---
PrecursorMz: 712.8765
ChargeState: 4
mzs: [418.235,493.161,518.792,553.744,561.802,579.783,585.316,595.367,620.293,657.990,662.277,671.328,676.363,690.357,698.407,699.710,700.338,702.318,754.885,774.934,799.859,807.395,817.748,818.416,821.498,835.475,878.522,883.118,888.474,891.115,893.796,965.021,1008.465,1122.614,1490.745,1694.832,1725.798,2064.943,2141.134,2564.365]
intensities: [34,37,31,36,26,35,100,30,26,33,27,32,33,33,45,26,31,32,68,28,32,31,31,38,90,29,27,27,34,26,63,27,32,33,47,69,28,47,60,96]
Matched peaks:
585.316	y(5)
698.407	y(6) +I
835.475	y(7) +H
418.235	y(7)++
1122.614	y(10) +STV
561.802	y(10)++
754.885	y(13)++ +QEE
1694.832	y(15) +GE
817.748	y(21)+++
2564.365	y(22) +L
878.522	b(8)
1490.745	y(13)-H2O
Proposed sequence: GINLNRPILYGEQEESTVHIGHMLK (confidence 90%)
Error: +2.4 ppm
Explained intensity: 38%
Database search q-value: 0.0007
Protein: Leucine-rich repeat-containing protein 34 (Lrrc34, Q9DAM1)
Species: Mus musculus
Observed mass: 2847.477 Da
Order not shown by the fragments: G1-N3, N5-I8, L9-Y10, G11-E12, Q13-E15, S16-V18, G21-K25

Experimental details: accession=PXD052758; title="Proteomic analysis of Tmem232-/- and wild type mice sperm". Sample species: Mus musculus. Sample details: material: sperm from caudal epididymis; time: 8 weeks old; multiplexed genotypes: Tmem232 knockout and wild type. Proteolysis was carried out with trypsin. What were the spectra measured on? timsTOF Pro. Note that fragments of known charge are reported as if singly charged.